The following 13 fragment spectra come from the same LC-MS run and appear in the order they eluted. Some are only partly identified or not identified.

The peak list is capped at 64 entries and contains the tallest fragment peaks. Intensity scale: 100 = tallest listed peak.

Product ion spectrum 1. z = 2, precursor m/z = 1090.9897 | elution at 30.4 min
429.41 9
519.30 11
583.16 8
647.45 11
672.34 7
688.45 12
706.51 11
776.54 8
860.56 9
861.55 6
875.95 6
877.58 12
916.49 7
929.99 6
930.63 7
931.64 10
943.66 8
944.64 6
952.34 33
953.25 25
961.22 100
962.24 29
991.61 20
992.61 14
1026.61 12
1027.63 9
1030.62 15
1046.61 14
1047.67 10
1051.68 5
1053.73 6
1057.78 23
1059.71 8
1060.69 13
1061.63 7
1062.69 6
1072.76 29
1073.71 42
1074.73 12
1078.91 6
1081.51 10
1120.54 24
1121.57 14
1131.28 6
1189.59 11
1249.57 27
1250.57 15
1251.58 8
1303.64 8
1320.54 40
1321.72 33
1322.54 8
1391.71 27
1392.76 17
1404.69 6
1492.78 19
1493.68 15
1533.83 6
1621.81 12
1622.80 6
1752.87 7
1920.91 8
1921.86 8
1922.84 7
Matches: {"MKPAMETAAEENTEQSQER via the M+1 peak": 0.99}
Assignments: 519.30 y4 | 647.45 y5 | 776.54 y6 | 877.58 y7 | 991.61 y8 | 1120.54 y9 | 1249.57 y10 | 1320.54 y11 | 1391.71 y12 | 1492.78 y13 | 1621.81 y14 | 1752.87 y15 | 1920.91 y17 | 961.22 y17^2 | 688.45 b6 | 860.56 b8 | 931.64 b9 | 1060.69 b10 | 1189.59 b11 | 1303.64 b12 | 1404.69 b13 | 1533.83 b14 | 952.34 y17-H2O^2 | 1081.51 p-H2O^2 | 861.55 b8+i | 992.61 y8+i | 1061.63 b10+i | 1121.57 y9+i | 1250.57 y10+i | 1321.72 y11+i | 1392.76 y12+i | 1493.68 y13+i | 1622.80 y14+i | 1921.86 y17+i

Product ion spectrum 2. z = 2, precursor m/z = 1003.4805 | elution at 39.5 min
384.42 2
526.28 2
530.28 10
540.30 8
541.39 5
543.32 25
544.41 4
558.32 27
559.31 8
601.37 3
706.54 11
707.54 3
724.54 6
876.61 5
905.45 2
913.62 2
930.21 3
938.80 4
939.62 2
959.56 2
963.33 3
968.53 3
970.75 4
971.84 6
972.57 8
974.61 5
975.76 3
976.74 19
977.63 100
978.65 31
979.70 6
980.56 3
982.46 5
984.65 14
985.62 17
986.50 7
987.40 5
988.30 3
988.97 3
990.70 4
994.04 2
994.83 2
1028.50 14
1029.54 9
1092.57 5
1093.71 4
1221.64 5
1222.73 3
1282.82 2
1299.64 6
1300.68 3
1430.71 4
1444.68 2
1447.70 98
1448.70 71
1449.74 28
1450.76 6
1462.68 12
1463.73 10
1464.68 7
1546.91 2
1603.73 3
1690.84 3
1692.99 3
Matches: {"KGESGVPEEDTGLYPSSPR via the M+1 peak": 0.99}
Assignments: 543.32 y5 | 706.54 y6 | 876.61 y8 | 977.63 y9 | 1092.57 y10 | 1221.64 y11 | 1447.70 y13 | 724.54 y13^2 | 1546.91 y14 | 1603.73 y15 | 1690.84 y16 | 558.32 b6 | 1028.50 b10 | 1299.64 b13 | 1462.68 b14 | 526.28 y5-NH3 | 959.56 y9-H2O | 1430.71 y13-NH3 | 540.30 b6-H2O | 1444.68 b14-H2O | 530.28 a6 | 994.04 p-H2O^2 | 544.41 y5+i | 559.31 b6+i | 707.54 y6+i | 978.65 y9+i | 1029.54 b10+i | 1093.71 y10+i | 1222.73 y11+i | 1300.68 b13+i | 1448.70 y13+i | 1463.73 b14+i

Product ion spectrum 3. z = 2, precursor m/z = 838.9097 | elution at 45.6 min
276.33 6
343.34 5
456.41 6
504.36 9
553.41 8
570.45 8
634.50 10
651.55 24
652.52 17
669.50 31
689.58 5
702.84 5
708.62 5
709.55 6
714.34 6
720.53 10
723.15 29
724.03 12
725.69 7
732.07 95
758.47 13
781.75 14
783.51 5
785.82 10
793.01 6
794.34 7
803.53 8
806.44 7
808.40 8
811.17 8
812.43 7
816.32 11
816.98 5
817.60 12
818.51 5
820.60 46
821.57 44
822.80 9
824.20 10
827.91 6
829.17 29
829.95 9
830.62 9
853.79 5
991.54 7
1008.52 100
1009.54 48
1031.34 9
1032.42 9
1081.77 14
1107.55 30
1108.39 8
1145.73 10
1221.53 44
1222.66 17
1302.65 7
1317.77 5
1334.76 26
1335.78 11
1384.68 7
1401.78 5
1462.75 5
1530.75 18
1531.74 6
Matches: {"TIQLNVC[Propionamide]NSEEVEK": 0.75}
Assignments: 276.33 y2 | 504.36 y4 | 720.53 y6 | 1008.52 y8 | 1107.55 y9 | 1221.53 y10 | 1334.76 y11 | 1462.75 y12 | 732.07 y12^2 | 343.34 b3 | 456.41 b4 | 570.45 b5 | 669.50 b6 | 1302.65 b11 | 1401.78 b12 | 1530.75 b13 | 991.54 y8-NH3 | 1317.77 y11-NH3 | 723.15 y12-H2O^2 | 553.41 b5-NH3 | 651.55 b6-H2O | 1384.68 b12-NH3 | 1009.54 y8+i | 1108.39 y9+i | 1222.66 y10+i | 1335.78 y11+i | 1531.74 b13+i

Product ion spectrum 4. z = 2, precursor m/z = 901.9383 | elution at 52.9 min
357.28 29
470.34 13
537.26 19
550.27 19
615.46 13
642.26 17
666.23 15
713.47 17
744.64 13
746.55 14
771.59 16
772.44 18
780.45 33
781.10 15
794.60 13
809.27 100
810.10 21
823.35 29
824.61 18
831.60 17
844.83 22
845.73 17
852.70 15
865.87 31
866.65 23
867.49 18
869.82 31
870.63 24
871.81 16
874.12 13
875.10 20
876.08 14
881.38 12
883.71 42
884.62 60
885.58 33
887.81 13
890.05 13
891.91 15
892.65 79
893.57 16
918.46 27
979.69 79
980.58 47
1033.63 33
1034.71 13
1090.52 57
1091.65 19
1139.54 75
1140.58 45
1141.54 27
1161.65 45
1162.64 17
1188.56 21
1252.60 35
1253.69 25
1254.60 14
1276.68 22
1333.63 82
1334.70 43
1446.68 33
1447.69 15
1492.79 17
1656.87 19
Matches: {"NELLGDAGN[Deamidated]SSENQLIK": 0.99}
Assignments: 615.46 y5 | 744.64 y6 | 831.60 y7 | 918.46 y8 | 1033.63 y9 | 1090.52 y10 | 1161.65 y11 | 1276.68 y12 | 1333.63 y13 | 1446.68 y14 | 780.45 y15^2 | 357.28 b3 | 470.34 b4 | 642.26 b6 | 713.47 b7 | 1188.56 b12 | 1656.87 b16 | 771.59 y15-H2O^2 | 892.65 p-H2O^2 | 1034.71 y9+i | 1091.65 y10+i | 1162.64 y11+i | 1334.70 y13+i | 1447.69 y14+i

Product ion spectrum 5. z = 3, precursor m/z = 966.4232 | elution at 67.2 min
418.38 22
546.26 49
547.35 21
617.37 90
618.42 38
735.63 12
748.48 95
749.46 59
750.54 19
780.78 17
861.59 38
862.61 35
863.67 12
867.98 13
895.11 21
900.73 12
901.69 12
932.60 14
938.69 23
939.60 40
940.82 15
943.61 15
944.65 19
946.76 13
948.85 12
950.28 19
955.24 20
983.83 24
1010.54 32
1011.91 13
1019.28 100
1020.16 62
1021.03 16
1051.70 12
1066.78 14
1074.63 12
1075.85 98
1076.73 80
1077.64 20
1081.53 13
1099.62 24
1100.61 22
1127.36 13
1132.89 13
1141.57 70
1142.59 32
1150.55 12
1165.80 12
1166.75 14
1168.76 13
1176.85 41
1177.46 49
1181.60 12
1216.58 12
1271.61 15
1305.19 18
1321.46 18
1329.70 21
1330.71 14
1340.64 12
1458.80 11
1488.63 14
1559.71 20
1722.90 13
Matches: {"Q[Deamidated]EPLGSDSEGVNC[Carbamidomethyl]LAYDEAIMAQQDR": 0.25, "QEPLGSDSEGVN[Deamidated]C[Carbamidomethyl]LAYDEAIMAQQDR": 0.20, "QEPLGSDSEGVNC[Carbamidomethyl]LAYDEAIMAQQDR via the M+1 peak": 0.05}
Assignments under the best match: 418.38 y3 | 546.26 y4 | 617.37 y5 | 748.48 y6 | 861.59 y7 | 932.60 y8 | 1271.61 y23^2 | 944.65 b9 | 983.83 b18^2 | 1019.28 b19^2 | 1075.85 b20^2 | 735.63 b14-H2O^2 | 1066.78 b20-H2O^2 | 1176.85 b22^2 or y10 | 547.35 y4+i | 618.42 y5+i | 749.46 y6+i

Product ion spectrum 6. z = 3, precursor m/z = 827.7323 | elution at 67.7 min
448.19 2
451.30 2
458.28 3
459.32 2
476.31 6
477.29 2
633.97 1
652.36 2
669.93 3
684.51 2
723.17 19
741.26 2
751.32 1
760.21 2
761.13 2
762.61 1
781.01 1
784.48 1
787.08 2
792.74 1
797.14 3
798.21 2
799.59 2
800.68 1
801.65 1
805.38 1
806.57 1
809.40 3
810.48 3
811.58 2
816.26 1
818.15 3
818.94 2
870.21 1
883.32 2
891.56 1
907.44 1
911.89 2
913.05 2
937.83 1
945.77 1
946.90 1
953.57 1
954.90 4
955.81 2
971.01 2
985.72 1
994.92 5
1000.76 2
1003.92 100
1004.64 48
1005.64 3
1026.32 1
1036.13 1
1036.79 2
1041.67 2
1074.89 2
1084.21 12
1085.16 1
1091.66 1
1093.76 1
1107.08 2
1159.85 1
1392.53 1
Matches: {"NSLC[Carbamidomethyl]PSGGNILTPLLQQDC[Carbamidomethyl]HQ[Deamidated]K": 0.45, "NSLC[Carbamidomethyl]PSGGNILTPLLQQ[Deamidated]DC[Carbamidomethyl]HQK": 0.20, "NSLC[Carbamidomethyl]PSGGN[Deamidated]ILTPLLQQDC[Carbamidomethyl]HQK": 0.15, "NSLC[Carbamidomethyl]PSGGNILTPLLQ[Deamidated]QDC[Carbamidomethyl]HQK": 0.05}
Same sequence; the site is what is uncertain.
Assignments under the best match: 883.32 y15^2 | 1003.92 y18^2 | 669.93 y18^3 | 1084.21 y19^2 | 723.17 y19^3 | 954.90 b18^2 | 994.92 y18-H2O^2 | 458.28 b4-NH3

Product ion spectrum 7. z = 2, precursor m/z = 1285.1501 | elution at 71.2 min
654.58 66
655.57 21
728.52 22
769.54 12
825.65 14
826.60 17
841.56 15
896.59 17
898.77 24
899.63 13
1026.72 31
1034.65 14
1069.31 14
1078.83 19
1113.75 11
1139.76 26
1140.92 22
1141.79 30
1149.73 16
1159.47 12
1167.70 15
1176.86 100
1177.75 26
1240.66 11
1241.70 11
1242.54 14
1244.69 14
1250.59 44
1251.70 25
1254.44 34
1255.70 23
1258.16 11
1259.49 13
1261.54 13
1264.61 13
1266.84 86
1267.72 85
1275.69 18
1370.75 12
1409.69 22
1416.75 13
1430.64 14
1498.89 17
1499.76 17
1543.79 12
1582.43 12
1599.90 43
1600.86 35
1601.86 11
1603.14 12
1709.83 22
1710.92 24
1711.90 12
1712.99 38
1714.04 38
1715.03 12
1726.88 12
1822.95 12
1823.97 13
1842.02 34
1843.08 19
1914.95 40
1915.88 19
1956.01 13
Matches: {"SEPTQ[Deamidated]ALELTEDDIKEDGIVPLR": 0.50}
Assignments: 654.58 y6 | 769.54 y7 | 898.77 y8 | 1026.72 y9 | 1139.76 y10 | 1254.44 y11 | 1498.89 y13 | 1599.90 y14 | 1712.99 y15 | 1842.02 y16 | 728.52 b7 | 1430.64 b13 | 1543.79 b14 | 1141.79 b21^2 | 1956.01 b18-NH3 | 655.57 y6+i | 899.63 y8+i | 1140.92 y10+i | 1499.76 y13+i | 1600.86 y14+i | 1714.04 y15+i | 1843.08 y16+i

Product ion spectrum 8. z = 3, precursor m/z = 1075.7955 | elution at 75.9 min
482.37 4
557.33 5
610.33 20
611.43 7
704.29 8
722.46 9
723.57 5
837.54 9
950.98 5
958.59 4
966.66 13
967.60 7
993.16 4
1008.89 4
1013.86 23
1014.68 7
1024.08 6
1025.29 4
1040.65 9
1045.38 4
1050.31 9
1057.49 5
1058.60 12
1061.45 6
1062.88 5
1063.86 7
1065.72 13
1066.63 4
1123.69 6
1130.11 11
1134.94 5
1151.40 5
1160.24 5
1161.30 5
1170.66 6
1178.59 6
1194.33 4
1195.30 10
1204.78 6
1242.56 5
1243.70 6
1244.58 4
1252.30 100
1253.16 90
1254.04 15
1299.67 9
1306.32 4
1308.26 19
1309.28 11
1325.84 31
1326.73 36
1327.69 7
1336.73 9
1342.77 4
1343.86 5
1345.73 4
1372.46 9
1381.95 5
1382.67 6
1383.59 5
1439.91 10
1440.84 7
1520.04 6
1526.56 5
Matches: {"SVC[Carbamidomethyl]DLFPSYC[Carbamidomethyl]HN[Deamidated]GGQC[Carbamidomethyl]YLVENIGAFC[Carbamidomethyl]R via the M+1 peak": 0.80, "SVC[Carbamidomethyl]DLFPSYC[Carbamidomethyl]HNGGQ[Deamidated]C[Carbamidomethyl]YLVENIGAFC[Carbamidomethyl]R via the M+1 peak": 0.05}
Assignments under the best match: 482.37 y3 | 610.33 y5 | 837.54 y7 | 966.66 y8 | 1065.72 y9 | 1178.59 y10 | 1160.24 y19^2 | 1252.30 y21^2 | 1325.84 y22^2 | 1439.91 y24^2 | 1520.04 y25^2 | 1013.86 y25^3 | 722.46 b6 | 1024.08 b17^2 | 1130.11 b19^2 | 1308.26 b22^2 | 1336.73 b23^2 | 1372.46 b24^2 | 557.33 b5-H2O | 611.43 y5+i | 967.60 y8+i | 1066.63 y9+i

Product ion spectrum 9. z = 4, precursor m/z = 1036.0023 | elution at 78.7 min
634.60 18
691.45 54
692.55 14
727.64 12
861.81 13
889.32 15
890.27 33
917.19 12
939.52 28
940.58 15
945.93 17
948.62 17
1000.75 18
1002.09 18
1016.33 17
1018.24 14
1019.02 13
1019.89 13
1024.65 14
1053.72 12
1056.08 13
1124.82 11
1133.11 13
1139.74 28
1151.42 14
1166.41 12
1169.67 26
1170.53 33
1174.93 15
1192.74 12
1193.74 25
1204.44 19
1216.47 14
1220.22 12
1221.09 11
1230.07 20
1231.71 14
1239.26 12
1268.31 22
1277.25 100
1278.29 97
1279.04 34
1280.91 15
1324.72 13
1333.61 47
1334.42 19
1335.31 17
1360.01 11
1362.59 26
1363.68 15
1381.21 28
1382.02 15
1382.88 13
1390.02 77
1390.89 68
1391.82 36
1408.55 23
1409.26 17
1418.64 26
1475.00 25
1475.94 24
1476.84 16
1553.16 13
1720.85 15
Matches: {"IADISQVYTQN[Deamidated]AEMRPLGC[Carbamidomethyl]C[Carbamidomethyl]MILIGIDEEQGPQVYK": 0.35, "IADISQVYTQNAEMRPLGC[Carbamidomethyl]C[Carbamidomethyl]MILIGIDEEQGPQVYK via the M+1 peak": 0.30, "IADISQVYTQ[Deamidated]NAEMRPLGC[Carbamidomethyl]C[Carbamidomethyl]MILIGIDEEQGPQVYK": 0.15, "IADISQVYTQNAEMR[Deamidated]PLGC[Carbamidomethyl]C[Carbamidomethyl]MILIGIDEEQGPQVYK": 0.05}
Assignments under the best match: 634.60 y5 | 691.45 y6 | 948.62 y8 | 1192.74 y10 | 1362.59 y12 | 917.19 y16^2 | 890.27 b8 | 1277.25 b22^2 | 1333.61 b23^2 | 1390.02 b24^2 | 1268.31 b22-H2O^2 | 1324.72 b23-H2O^2 | 1381.21 b24-H2O^2 | 1418.64 y24^2 or b25^2 | 692.55 y6+i | 1363.68 y12+i

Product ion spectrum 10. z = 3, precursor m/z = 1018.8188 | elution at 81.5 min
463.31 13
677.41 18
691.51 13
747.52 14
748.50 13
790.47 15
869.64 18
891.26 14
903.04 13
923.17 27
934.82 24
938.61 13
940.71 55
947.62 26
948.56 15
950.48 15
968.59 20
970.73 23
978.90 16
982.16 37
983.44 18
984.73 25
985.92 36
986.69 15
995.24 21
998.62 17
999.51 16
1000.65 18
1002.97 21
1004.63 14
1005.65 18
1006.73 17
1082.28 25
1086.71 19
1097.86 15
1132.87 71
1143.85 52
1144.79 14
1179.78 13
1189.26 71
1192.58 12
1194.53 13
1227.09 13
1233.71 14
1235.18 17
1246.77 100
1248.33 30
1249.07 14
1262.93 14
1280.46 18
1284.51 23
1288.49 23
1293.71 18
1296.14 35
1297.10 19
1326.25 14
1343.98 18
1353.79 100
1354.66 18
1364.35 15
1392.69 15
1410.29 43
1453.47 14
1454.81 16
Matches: {"AYLDVDITLSSEAFHNYMNAAMVHVNK via the M+1 peak": 0.60, "AYLDVDITLSSEAFHN[Deamidated]YMNAAMVHVNK": 0.15, "AYLDVDITLSSEAFHNYMN[Deamidated]AAMVHVNK": 0.10}
Assignments under the best match: 869.64 y8 | 983.44 y9 | 938.61 y16^2 | 982.16 y17^2 | 1082.28 y19^2 | 1132.87 y20^2 | 1189.26 y21^2 | 1246.77 y22^2 | 1296.14 y23^2 | 1353.79 y24^2 | 903.04 y24^3 | 1410.29 y25^2 | 940.71 y25^3 | 463.31 b4 | 677.41 b6 | 790.47 b7 | 891.26 b8 | 1004.63 b9 | 970.73 b17^2

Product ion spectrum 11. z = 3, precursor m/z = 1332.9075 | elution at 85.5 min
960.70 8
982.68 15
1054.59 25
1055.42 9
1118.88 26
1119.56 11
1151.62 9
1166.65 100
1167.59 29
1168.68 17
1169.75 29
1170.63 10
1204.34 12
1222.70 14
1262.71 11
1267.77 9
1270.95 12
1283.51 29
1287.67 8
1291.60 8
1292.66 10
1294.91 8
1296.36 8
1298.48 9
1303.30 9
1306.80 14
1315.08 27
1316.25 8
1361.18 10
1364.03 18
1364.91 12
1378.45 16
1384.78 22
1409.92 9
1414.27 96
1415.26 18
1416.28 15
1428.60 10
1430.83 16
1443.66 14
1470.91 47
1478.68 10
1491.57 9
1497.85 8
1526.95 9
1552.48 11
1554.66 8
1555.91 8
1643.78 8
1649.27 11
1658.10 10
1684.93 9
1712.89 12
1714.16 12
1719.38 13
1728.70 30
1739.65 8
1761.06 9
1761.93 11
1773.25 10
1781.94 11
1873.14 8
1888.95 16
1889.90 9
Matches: {"VNVEVSAEDLLTC[Carbamidomethyl]C[Carbamidomethyl]GIQC[Carbamidomethyl]GDGC[Carbamidomethyl]N[Deamidated]GGYPSGAWSFWTK via the M+1 peak": 0.80, "VNVEVSAEDLLTC[Carbamidomethyl]C[Carbamidomethyl]GIQ[Deamidated]C[Carbamidomethyl]GDGC[Carbamidomethyl]N[Deamidated]GGYPSGAWSFWTK": 0.05}
The 1 Da shift has two readings: isotope or deamidation.
Assignments under the best match: 982.68 y8 | 1166.65 y10 | 1443.66 y13 | 1054.59 y19^2 | 1118.88 y20^2 | 1414.27 y25^2 | 1470.91 y26^2 | 1649.27 y29^2 | 1684.93 y30^2 | 1169.75 b11 | 1430.83 b13 | 1761.06 b16 | 1888.95 b17 | 1781.94 b33^2 | 1167.59 y10+i | 1170.63 b11+i | 1761.93 b16+i | 1889.90 b17+i

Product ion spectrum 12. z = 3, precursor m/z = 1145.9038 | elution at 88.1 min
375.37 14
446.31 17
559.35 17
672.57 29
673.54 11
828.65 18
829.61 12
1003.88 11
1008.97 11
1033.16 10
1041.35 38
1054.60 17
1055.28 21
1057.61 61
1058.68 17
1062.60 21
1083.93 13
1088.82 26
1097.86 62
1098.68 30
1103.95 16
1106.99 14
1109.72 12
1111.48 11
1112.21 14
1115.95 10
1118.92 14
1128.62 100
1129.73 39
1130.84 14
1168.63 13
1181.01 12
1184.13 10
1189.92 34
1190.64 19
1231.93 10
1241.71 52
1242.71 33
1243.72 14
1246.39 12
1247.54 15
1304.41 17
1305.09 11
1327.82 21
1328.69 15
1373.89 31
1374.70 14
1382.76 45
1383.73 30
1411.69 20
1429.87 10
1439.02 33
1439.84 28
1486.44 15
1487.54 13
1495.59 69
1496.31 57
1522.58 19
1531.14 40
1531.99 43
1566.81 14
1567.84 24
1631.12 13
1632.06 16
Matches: {"LYQ[Deamidated]VEYAM[Oxidation]EAIGHAGTC[Carbamidomethyl]LGILANDGVLLAAER": 0.80}
Assignments: 375.37 y3 | 446.31 y4 | 559.35 y5 | 672.57 y6 | 828.65 y8 | 1057.61 y10 | 1128.62 y11 | 1241.71 y12 | 1411.69 y14 | 1054.60 y21^2 | 1041.35 b19^2 | 1097.86 b20^2 | 1189.92 b22^2 | 1247.54 b23^2 | 1305.09 b24^2 | 1382.76 b26^2 | 1439.02 b27^2 | 1495.59 b28^2 | 1531.14 b29^2 | 1566.81 b30^2 | 1373.89 b26-H2O^2 | 673.54 y6+i | 829.61 y8+i | 1058.68 y10+i | 1129.73 y11+i | 1242.71 y12+i

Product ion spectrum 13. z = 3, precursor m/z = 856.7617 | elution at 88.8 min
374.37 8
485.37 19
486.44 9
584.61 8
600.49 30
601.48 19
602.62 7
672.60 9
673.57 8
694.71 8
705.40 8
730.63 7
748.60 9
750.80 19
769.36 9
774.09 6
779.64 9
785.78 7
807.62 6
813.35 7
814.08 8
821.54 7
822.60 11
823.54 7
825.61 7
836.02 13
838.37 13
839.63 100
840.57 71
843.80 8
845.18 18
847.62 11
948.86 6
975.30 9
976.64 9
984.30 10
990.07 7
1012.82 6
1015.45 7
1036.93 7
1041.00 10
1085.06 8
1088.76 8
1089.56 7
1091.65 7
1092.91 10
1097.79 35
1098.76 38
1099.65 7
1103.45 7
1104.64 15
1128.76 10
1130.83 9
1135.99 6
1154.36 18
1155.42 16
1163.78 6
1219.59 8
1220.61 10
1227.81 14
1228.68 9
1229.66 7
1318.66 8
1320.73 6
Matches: {"LFVQLAGDDMEVSATELM[Oxidation]NILNK via the M+1 peak": 0.65, "LFVQLAGDDMEVSATELM[Oxidation]N[Deamidated]ILNK": 0.10}
Assignments under the best match: 374.37 y3 | 748.60 y6 | 1091.65 y9 | 1104.64 y20^2 | 1227.81 y22^2 | 672.60 b6 | 1219.59 b11 | 1318.66 b12 | 1097.79 b20^2 | 845.18 b16-H2O^2 | 1088.76 b20-H2O^2 | 984.30 y18^2 or b18^2 | 1041.00 b19^2 or y19^2 | 1154.36 y21^2 or b21^2

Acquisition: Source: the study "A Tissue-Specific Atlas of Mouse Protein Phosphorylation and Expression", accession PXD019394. The sample material stems from Mus musculus. Recorded for this sample: run type: fraction series; material: brain; extract: whole proteome, in-gel tryptic digest; fraction: 10. The enzyme used for digestion was trypsin. The measurements used LTQ Orbitrap as the mass spectrometer and CID for fragmentation. Fragment masses are of low resolution, good to about 0.5 m/z.